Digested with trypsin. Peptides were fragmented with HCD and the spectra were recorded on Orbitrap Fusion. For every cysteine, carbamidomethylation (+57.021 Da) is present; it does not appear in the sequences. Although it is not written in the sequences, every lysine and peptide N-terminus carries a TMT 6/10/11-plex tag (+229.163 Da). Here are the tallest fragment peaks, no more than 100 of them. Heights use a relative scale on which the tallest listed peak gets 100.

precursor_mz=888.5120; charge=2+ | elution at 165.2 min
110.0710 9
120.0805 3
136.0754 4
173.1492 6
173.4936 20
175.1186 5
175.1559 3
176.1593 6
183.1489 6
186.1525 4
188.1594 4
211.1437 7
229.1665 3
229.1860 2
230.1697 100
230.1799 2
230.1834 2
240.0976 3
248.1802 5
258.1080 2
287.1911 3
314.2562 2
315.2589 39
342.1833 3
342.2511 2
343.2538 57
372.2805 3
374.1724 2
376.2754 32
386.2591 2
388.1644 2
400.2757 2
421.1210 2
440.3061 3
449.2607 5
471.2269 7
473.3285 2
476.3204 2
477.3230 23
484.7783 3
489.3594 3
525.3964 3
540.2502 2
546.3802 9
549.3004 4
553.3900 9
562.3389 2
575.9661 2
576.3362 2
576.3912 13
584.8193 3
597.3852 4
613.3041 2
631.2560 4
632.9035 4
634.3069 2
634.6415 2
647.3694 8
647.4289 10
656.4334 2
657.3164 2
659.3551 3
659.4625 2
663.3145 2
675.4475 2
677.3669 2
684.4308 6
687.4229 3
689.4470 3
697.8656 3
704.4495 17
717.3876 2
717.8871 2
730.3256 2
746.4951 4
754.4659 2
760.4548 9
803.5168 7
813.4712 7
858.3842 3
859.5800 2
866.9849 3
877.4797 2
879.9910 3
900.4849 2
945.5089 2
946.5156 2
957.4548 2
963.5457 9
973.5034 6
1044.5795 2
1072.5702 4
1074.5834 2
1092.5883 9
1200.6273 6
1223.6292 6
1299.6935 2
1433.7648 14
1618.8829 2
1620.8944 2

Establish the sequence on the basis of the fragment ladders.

Precursor (2+) at m/z 888.5120: neutral mass 1775.009 Da.

The y series is read from the C-terminus and starts from water plus a proton (19.018):
y1 376.2754: +357.2576 = K(+229.16)
y2 477.3230: +101.0476 = T
y3 576.3912: +99.0682 = V
y4 704.4495: +128.0583 = Q
y5 803.5168: +99.0673 = V
y6 963.5457: +160.0289 = C(+57.02)
y7 1092.5883: +129.0426 = E
y8 1223.6292: +131.0409 = M
y10 1433.7648: +210.1356 = a gap that may be L/I + P (this step gives no order)
Subtracting the last y ion from MH+: 342.25 = L/I with the terminal +229.16

In the b series, reading runs from the N-terminus and begins at a proton (1.007):
b1 343.2538: +342.2465 = L/I with the terminal +229.16
b2 440.3061: +97.0523 = P
b3 553.3900: +113.0839 = L/I
b4 684.4308: +131.0408 = M
b5 813.4712: +129.0404 = E
b6 973.5034: +160.0322 = C(+57.02)
b7 1072.5702: +99.0668 = V
b8 1200.6273: +128.0571 = Q
b9 1299.6935: +99.0662 = V
Spacing between the final b ion and MH+ minus water: 458.31 = a gap that may be K(+229.16) + T (this step gives no order)

matched_peptide = LPLMECVQVTK; calculated_mass = 1775.009 Da. Telling L from I takes more than these masses.

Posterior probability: 99%
Fragment annotation:
376.2754 → y1
477.3230 → y2
576.3912 → y3
704.4495 → y4
803.5168 → y5
963.5457 → y6
1092.5883 → y7
1223.6292 → y8
1433.7648 → y10
717.3876 → y10^2
343.2538 → b1
440.3061 → b2
553.3900 → b3
684.4308 → b4
813.4712 → b5
973.5034 → b6
1072.5702 → b7
1200.6273 → b8
1299.6935 → b9
687.4229 → y4-NH3
946.5156 → y6-NH3
1074.5834 → y7-H2O
315.2589 → a1
525.3964 → a3
656.4334 → a4
945.5089 → a6
1044.5795 → a7
879.9910 → prec-NH3^2
183.1489 → int(PL-CO)
211.1437 → int(PL)
342.1833 → int(PLM)
374.1724 → int(LME)
388.1644 → int(CVQ)
421.1210 → int(MEC)
471.2269 → int(PLME)
631.2560 → int(PLMEC)
730.3256 → int(PLMECV)
230.1697 → cleaved tag
717.8871 → y10^2 isotope